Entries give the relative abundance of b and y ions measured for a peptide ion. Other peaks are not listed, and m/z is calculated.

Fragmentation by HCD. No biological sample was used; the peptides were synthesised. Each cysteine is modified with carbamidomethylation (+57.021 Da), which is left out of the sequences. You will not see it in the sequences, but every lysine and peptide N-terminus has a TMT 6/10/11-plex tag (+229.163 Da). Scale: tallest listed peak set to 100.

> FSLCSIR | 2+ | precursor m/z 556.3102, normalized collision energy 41
    175.119:100 y1
    288.203:4 y2
    375.235:4 y3
    377.239:8 b1
    464.271:21 b2
    535.266:4 y4
    577.355:18 b3
    648.350:4 y5
    735.382:10 y6
    737.385:16 b4
    824.417:11 b5

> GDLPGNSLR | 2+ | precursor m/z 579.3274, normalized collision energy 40
    175.119:64 y1
    287.192:6 b1
    288.203:8 y2
    375.235:5 y3
    402.219:100 b2
    436.235:3 y8++
    489.278:2 y4
    515.303:55 b3
    546.299:3 y5
    612.355:2 b4
    643.352:20 y6
    669.377:14 b5
    756.436:43 y7
    783.420:12 b6
    870.452:9 b7
    871.463:6 y8

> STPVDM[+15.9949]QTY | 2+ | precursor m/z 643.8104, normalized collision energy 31
    182.081:13 y1
    283.129:16 y2
    317.202:4 b1
    418.250:31 b2
    515.303:2 b3
    614.371:69 b4
    729.398:100 b5
    876.433:32 b6
    1004.492:14 b7
    1105.540:1 b8

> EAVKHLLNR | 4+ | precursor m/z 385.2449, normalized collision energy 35
    175.119:37 y1
    289.162:13 y2
    326.698:6 y5++
    341.883:3 b5+++
    359.213:19 b1
    402.246:57 y3
    430.250:32 b2
    443.792:100 b4++
    505.327:8 y6++
    512.321:24 b5++
    515.330:40 y4
    529.318:14 b3
    554.861:2 y7++
    590.380:2 y8++
    652.389:10 y5

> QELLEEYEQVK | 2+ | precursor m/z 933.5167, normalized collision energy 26
    358.229:44 b1
    376.276:100 y1
    475.344:34 y2
    487.271:63 b2
    600.355:56 b3
    603.403:39 y3
    713.440:53 b4
    732.445:27 y4
    842.482:51 b5
    895.509:44 y5
    971.525:51 b6
    1024.551:36 y6
    1134.588:18 b7
    1153.594:42 y7
    1263.631:28 b8
    1266.678:28 y8
    1379.762:24 y9
    1391.689:22 b9
    1490.758:30 b10
    1508.805:22 y10

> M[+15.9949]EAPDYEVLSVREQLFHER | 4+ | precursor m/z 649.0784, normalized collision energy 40
    175.119:71 y1
    221.114:1 y3++
    304.162:13 y2
    377.206:25 b1
    441.220:17 y3
    506.248:86 b2
    557.791:5 y8++
    577.285:91 b3
    588.289:18 y4
    607.325:12 y9++
    650.841:65 y10++
    701.373:11 y5
    707.383:100 y11++
    756.918:75 y12++
    789.365:94 b5
    818.416:1 b12++
    821.439:38 y13++
    829.432:14 y6
    902.971:24 y14++
    952.428:21 b6
    958.474:20 y7
    960.484:17 y15++
    1009.010:9 y16++
    1081.471:21 b7
    1213.644:2 y9

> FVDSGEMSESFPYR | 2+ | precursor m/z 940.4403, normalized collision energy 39
    175.119:67 y1
    338.182:5 y2
    377.239:95 b1
    435.235:37 y3
    476.307:32 b2
    582.303:19 y4
    591.334:100 b3
    669.336:53 y5
    678.366:12 b4
    735.387:16 b5
    798.378:5 y6
    864.430:65 b6
    885.410:9 y7
    995.471:24 b7
    1016.451:30 y8
    1082.503:10 b8
    1145.493:6 y9
    1202.515:13 y10
    1211.545:17 b9
    1289.547:96 y11
    1298.577:16 b10
    1404.574:28 y12
    1445.646:6 b11
    1503.642:19 y13

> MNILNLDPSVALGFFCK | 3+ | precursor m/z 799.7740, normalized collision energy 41
    361.211:17 b1
    376.276:79 y1
    475.254:52 b2
    536.306:74 y2
    588.338:83 b3
    683.375:43 y3
    701.422:58 b4
    815.465:63 b5
    830.443:15 y4
    887.465:55 y5
    928.549:26 b6
    1000.549:13 y6
    1043.576:100 b7
    1071.586:12 y7
    1227.661:6 b9

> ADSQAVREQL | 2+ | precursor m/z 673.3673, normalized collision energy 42
    260.160:6 y2
    301.207:25 b1
    358.208:1 y6++
    389.203:3 y3
    416.234:80 b2
    479.269:31 b7++
    503.266:21 b3
    543.791:12 b8++
    545.304:9 y4
    607.820:11 b9++
    631.325:70 b4
    644.373:7 y5
    702.362:100 b5
    715.410:11 y6
    801.430:31 b6
    843.468:8 y7
    930.500:75 y8
    1045.527:17 y9

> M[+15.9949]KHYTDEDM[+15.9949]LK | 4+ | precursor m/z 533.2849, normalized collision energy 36
    245.184:2 y2++
    291.179:2 b3+++
    318.701:2 y3++
    345.533:3 b4+++
    367.735:2 b2++
    376.276:100 y1
    379.216:5 b5+++
    417.558:17 b6+++
    436.265:20 b3++
    460.573:5 b7+++
    489.360:57 y2
    498.915:35 b8+++
    517.797:16 b4++
    547.927:2 b9+++
    568.320:5 b5++
    625.834:19 b6++
    636.395:5 y3
    690.355:7 b7++
    747.869:38 b8++
    751.422:2 y4
    821.386:4 b9++

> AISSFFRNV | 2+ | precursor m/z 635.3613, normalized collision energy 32
    118.086:2 y1
    232.129:14 y2
    301.207:54 b1
    388.230:5 y3
    414.291:33 b2
    501.323:16 b3
    519.800:100 b7++
    535.299:4 y4
    576.822:45 b8++
    588.355:30 b4
    682.367:4 y5
    735.424:60 b5
    769.399:8 y6
    856.431:33 y7
    882.492:20 b6
    969.515:32 y8

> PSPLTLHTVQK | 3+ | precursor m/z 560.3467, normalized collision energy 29
    376.276:42 y1
    414.255:8 b2
    421.258:55 y5++
    477.800:6 y6++
    488.295:70 b7++
    504.334:90 y2
    538.819:100 b8++
    588.353:16 b9++
    603.403:76 y3
    624.392:11 b4
    633.393:5 y9++
    652.382:13 b10++
    704.450:93 y4
    725.440:44 b5
    838.524:72 b6
    841.509:13 y5
    975.582:5 b7

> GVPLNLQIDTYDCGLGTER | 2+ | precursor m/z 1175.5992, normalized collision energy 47
    175.119:20 y1
    287.192:100 b1
    304.162:3 y2
    386.260:43 b2
    405.209:2 y3
    462.231:4 y4
    483.313:3 b3
    575.315:2 y5
    596.397:5 b4
    632.336:3 y6
    710.440:8 b5
    792.367:13 y7
    823.524:2 b6
    951.582:1 b7
    1171.505:2 y10

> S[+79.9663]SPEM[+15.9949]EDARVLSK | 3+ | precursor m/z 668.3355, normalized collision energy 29
    376.276:4 y1
    397.169:7 b1
    416.284:1 y5++
    451.803:100 y6++
    463.308:6 y2
    484.201:2 b2
    509.316:7 y7++
    573.838:2 y8++
    576.392:5 y3
    664.773:1 b9++
    675.460:5 y4
    710.296:3 b4
    760.403:6 y11++
    803.919:5 y12++
    986.374:2 b6
    1101.401:6 b7